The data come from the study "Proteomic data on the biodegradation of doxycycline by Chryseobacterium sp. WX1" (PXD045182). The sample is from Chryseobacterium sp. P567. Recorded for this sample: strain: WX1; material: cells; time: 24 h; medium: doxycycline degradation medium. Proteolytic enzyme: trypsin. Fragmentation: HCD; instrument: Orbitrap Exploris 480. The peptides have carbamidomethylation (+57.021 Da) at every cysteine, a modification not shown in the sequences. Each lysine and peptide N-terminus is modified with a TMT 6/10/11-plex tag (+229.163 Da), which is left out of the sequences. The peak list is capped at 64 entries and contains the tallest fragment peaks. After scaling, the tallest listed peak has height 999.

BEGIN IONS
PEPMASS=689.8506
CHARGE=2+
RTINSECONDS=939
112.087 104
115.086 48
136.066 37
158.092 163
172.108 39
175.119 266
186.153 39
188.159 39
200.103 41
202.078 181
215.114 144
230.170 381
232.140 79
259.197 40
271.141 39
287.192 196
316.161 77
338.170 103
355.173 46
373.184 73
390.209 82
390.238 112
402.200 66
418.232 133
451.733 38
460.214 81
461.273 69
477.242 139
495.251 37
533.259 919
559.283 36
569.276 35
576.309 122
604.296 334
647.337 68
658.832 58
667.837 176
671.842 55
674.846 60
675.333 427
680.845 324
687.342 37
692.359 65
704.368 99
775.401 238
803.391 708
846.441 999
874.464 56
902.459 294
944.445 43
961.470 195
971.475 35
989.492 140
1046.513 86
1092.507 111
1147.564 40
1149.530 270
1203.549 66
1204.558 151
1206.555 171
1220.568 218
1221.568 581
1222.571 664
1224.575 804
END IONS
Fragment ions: 175.119 (y1 +R), 232.140 (y2 +G), 390.209 (y4 +GT), 477.242 (y5 +S), 576.309 (y6 +V), 704.368 (y7 +Q), 775.401 (y8 +A), 846.441 (y9 +A), 961.470 (y10 +D), 1092.507 (y11 +M), 287.192 (b1 +G), 418.232 (b2 +M), 533.259 (b3 +D), 604.296 (b4 +A), 675.333 (b5 +A), 803.391 (b6 +Q), 902.459 (b7 +V), 989.492 (b8 +S), 1046.513 (b9 +G), 1147.564 (b10 +T), 158.092 (y1-NH3), 215.114 (y2-NH3), 316.161 (y3-NH3), 373.184 (y4-NH3), 460.214 (y5-NH3), 559.283 (y6-NH3), 687.342 (y7-NH3), 944.445 (y10-NH3), 971.475 (b8-H2O), 259.197 (a1), 390.238 (a2), 647.337 (a5), 874.464 (a7), 680.845 (precursor-H2O++), 172.108 (internal-AQ-CO), 200.103 (internal-AQ), 271.141 (internal-AAQ), 112.087 (Imm-R-NH3), 230.170 (whole tag)
Leading candidate: GMDAAQVSGTGR
Match probability: 99%
Modifications: only the fixed ones
Calculated monoisotopic mass: 1377.6874 Da
Precursor mass error: -0.5 ppm
From protein: Dihydrolipoyllysine-residue succinyltransferase component of 2-oxoglutarate dehydrogenase complex (odhB, A0A411DL09)
Location: 139-150
Order taken from the database: none